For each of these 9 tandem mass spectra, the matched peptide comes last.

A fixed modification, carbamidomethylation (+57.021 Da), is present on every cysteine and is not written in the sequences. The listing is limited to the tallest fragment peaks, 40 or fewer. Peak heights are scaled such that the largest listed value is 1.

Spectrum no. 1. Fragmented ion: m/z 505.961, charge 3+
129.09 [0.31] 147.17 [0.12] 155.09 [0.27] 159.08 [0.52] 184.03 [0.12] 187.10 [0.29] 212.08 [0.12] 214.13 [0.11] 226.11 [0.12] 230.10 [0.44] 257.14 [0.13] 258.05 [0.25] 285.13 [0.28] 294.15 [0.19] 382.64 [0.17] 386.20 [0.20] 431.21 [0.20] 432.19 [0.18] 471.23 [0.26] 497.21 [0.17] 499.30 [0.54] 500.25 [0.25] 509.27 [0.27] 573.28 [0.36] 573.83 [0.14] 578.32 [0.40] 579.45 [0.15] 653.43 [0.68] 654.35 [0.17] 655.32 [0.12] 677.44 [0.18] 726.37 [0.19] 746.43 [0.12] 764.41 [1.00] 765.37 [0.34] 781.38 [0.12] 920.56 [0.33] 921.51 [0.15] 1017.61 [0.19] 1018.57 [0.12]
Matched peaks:
129.09,y1-18
147.17,y1
294.15,y2
382.64,y6(2+)
386.20,b4
431.21,y3
499.30,b5
509.27,y9(2+)
578.32,y4
579.45,y4 iso1
653.43,b7
654.35,b7 iso1
677.44,y5
746.43,y6-18
764.41,y6
765.37,y6 iso1
920.56,y8
921.51,y8 iso1
1017.61,y9
1018.57,y9 iso1
Likeliest peptide: KSVALPGVSVFHFK - 99%
Mods: none | Order taken from the database: K1-A4

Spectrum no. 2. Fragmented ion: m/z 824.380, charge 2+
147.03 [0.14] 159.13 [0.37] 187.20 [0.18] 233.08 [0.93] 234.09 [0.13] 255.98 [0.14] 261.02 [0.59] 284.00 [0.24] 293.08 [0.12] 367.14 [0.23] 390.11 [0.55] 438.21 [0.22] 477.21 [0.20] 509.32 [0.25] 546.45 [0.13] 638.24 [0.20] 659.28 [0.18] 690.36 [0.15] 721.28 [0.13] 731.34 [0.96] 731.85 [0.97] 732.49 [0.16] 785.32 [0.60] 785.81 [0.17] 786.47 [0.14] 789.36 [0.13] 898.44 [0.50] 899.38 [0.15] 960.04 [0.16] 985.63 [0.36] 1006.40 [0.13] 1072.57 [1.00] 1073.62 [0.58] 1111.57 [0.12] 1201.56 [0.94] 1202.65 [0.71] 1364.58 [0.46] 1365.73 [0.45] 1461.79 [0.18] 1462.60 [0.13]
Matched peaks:
147.03,y1
159.13,a2
187.20,b2
255.98,a3
284.00,b3
293.08,y2-17
367.14,y3
438.21,y4
509.32,y5
638.24,y6
731.34,y13(2+)
785.32,y7
898.44,y8
899.38,y8 iso1
985.63,y9
1072.57,y10
1073.62,y10 iso1
1111.57,a10
1201.56,y11
1202.65,y11 iso1
1364.58,y12
1365.73,y12 iso1
1461.79,y13
1462.60,y13 iso1
Likeliest peptide: GEPYESSIFEAAGYK - 99%
Mods: none | Order taken from the database: G1-E2, G13-Y14

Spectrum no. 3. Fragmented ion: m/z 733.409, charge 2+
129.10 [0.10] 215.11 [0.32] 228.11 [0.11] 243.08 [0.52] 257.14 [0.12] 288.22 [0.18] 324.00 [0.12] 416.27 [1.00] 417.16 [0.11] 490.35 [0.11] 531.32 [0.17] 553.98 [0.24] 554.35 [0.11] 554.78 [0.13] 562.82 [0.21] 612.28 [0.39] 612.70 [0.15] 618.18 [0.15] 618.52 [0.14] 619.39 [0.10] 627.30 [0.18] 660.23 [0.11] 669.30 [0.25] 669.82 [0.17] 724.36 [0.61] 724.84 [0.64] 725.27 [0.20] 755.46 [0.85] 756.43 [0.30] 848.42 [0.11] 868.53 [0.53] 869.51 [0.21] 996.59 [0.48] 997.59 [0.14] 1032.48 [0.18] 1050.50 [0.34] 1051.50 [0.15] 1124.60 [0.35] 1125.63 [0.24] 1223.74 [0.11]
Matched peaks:
129.10,y1-18
215.11,a2
243.08,b2
416.27,y3
417.16,y3 iso1
531.32,y4
553.98,y9-18(2+)
562.82,y9(2+)
612.28,y10(2+)
618.52,y5
724.84,prec-18(2+)
755.46,y6
756.43,y6 iso1
848.42,b7
868.53,y7
869.51,y7 iso1
996.59,y8
997.59,y8 iso1
1032.48,b9-18
1050.50,b9
1051.50,b9 iso1
1124.60,y9
1125.63,y9 iso1
1223.74,y10
Likeliest peptide: ELVQQIHSDIRK - 99%
Mods: none | Order taken from the database: E1-L2, I10-K12

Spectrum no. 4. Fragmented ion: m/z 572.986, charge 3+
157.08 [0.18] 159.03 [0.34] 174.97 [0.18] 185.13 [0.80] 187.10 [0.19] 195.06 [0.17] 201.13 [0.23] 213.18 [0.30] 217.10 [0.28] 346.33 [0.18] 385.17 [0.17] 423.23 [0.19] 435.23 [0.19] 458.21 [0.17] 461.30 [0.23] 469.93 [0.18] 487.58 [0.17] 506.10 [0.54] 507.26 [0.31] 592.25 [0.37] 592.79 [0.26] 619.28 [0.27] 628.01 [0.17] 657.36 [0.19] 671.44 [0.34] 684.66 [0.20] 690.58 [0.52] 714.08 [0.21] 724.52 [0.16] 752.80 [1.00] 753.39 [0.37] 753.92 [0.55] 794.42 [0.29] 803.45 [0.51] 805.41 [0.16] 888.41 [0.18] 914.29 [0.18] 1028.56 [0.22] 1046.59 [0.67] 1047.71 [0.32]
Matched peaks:
157.08,y1-18
174.97,y1
185.13,a2
195.06,b2-18
213.18,b2
435.23,y3
506.10,y4
592.25,y11(2+)
619.28,y5
628.01,y12(2+)
671.44,y13(2+) or b6
690.58,y6
752.80,y14(2+)
803.45,y7
914.29,b9
1028.56,y10-18
1046.59,y10
1047.71,y10 iso1
Likeliest peptide: IVYSAHGGEIAIAFLR - 99%
Mods: none | Order taken from the database: I1-V2, Y3-S4, G7-E9, F14-L15

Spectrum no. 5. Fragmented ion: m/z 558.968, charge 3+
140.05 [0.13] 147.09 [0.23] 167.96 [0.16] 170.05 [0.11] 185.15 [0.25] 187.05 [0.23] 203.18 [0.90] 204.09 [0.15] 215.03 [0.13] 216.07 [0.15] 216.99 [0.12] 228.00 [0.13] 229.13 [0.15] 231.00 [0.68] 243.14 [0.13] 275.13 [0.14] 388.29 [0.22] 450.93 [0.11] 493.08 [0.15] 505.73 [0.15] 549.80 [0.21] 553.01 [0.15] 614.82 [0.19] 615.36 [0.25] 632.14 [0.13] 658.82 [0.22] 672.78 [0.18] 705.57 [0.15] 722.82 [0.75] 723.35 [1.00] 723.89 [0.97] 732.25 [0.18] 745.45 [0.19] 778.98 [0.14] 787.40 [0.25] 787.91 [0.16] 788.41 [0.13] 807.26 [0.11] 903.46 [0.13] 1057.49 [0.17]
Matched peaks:
147.09,y1
203.18,a2
231.00,b2
275.13,y2
388.29,y3
553.01,prec-18(3+)
614.82,y10(2+)
632.14,y5
672.78,y11(2+)
723.35,y12(2+)
745.45,y6
787.40,y13(2+)
Likeliest peptide: TETDLNQKLEDIKK - 99%
Mods: none | Order taken from the database: L5-K8, E10-D11

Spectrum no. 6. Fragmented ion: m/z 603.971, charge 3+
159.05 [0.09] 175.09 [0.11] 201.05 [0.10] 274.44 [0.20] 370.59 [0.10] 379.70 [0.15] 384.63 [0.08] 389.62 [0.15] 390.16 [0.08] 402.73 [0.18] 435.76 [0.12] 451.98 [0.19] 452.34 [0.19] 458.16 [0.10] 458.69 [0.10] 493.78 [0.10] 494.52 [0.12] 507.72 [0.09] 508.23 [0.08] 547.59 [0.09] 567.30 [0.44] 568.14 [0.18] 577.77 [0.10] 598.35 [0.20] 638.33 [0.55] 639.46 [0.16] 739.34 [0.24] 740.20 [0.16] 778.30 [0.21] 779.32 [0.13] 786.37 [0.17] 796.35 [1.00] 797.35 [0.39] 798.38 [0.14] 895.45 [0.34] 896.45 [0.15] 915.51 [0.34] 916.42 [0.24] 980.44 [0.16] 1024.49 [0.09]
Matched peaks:
175.09,y1
384.63,b7-18(2+)
452.34,y3
458.16,b8(2+)
507.72,b9(2+)
567.30,y4
568.14,y4 iso1
598.35,prec-18(3+)
638.33,y5
639.46,y5 iso1
739.34,y6
778.30,y7-18
786.37,b7
796.35,y7
797.35,y7 iso1
895.45,y8
896.45,y8 iso1
915.51,b8
916.42,b8 iso1
1024.49,y9
Likeliest peptide: LKDKDSVEVGTADYNR - 99%
Mods: none | Order taken from the database: L1-V7, Y14-N15

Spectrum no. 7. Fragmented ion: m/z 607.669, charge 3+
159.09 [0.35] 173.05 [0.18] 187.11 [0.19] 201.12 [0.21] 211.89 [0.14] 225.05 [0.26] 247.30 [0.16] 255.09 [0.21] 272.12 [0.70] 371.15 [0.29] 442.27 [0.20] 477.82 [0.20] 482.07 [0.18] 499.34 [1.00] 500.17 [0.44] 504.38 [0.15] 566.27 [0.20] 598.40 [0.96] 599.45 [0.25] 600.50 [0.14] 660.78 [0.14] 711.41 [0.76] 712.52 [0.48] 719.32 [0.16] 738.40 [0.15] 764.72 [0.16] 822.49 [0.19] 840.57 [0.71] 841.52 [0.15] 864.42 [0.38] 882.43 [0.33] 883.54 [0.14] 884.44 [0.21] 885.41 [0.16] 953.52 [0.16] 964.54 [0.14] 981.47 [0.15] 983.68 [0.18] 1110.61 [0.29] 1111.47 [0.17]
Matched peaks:
255.09,y2-17
272.12,y2
371.15,y3
499.34,y4
500.17,y4 iso1
504.38,b4
598.40,y5
599.45,y5 iso1
711.41,y6
738.40,b6
822.49,y7-18
840.57,y7
841.52,y7 iso1
864.42,b8-18
882.43,b8
883.54,b8 iso1
964.54,b9-17
981.47,b9
1110.61,b10
1111.47,b10 iso1
Likeliest peptide: KVFESFGSVELVQVPR - 99%
Mods: none | Order taken from the database: K1-E4, S5-F6, G7-S8, P15-R16

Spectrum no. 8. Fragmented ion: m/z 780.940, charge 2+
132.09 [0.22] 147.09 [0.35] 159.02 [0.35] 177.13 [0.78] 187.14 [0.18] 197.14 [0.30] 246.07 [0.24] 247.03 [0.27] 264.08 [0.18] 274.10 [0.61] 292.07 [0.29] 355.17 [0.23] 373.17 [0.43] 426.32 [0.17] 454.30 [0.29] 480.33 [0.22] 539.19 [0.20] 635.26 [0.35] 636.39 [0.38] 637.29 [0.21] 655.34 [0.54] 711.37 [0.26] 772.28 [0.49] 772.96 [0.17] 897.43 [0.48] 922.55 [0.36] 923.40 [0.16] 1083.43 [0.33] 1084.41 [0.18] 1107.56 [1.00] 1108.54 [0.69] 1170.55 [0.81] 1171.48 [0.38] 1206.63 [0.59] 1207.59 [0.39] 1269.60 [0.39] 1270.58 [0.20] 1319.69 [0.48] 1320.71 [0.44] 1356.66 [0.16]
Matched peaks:
147.09,y1
246.07,y2
355.17,b3
426.32,a4
454.30,b4
480.33,y4
636.39,y6
637.29,y6 iso1
772.28,prec-18(2+)
922.55,y9
923.40,y9 iso1
1107.56,y11
1108.54,y11 iso1
1206.63,y12
1207.59,y12 iso1
1319.69,y13
1320.71,y13 iso1
Likeliest peptide: KILVGQGNDGVSFVK - 99%
Mods: none | Order taken from the database: K1-I2, G5-Q6, G7-D9, G10-V11, S12-F13

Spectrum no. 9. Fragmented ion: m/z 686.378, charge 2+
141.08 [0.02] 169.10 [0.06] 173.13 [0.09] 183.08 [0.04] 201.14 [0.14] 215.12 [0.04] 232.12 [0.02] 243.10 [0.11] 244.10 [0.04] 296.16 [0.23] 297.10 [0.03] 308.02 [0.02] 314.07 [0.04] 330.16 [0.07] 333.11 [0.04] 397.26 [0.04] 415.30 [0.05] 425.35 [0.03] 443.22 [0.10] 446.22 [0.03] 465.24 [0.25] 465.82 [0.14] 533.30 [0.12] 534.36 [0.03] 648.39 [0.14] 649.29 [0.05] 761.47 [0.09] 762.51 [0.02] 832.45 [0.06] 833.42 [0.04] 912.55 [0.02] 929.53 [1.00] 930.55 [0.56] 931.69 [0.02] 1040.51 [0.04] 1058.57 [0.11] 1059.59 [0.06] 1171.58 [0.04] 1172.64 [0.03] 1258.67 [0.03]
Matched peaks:
173.13,a2
183.08,b2-18
201.14,b2
215.12,y2-17
232.12,y2
296.16,b3-18
314.07,b3
333.11,y3
415.30,a4
425.35,b4-18
443.22,b4
446.22,y4
465.24,y9(2+)
533.30,y5
534.36,y5 iso1
648.39,y6
649.29,y6 iso1
761.47,y7
762.51,y7 iso1
832.45,y8
833.42,y8 iso1
912.55,y9-17
929.53,y9
930.55,y9 iso1
1040.51,y10-18
1058.57,y10
1059.59,y10 iso1
1171.58,y11
1172.64,y11 iso1
1258.67,y12
Likeliest peptide: LSLEPAIDSITGR - 99%
Mods: none | Order taken from the database: G12-R13

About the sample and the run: Source organism: Arabidopsis thaliana. The study examines how TTL3 and related TTL family members in Arabidopsis control lateral root formation, brassinosteroid response and cell wall properties. For proteomics, TTL3-GFP complexes were immunoprecipitated from seedlings and compared with free GFP controls to identify interacting proteins. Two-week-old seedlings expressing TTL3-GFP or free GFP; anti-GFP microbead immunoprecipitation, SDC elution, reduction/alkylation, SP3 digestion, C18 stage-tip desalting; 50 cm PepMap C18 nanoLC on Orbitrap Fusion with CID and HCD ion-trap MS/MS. Peptides were generated by digestion with trypsin. Mass spectrometer used: Orbitrap Fusion. MS2 resolution: low (0.5 m/z tolerance).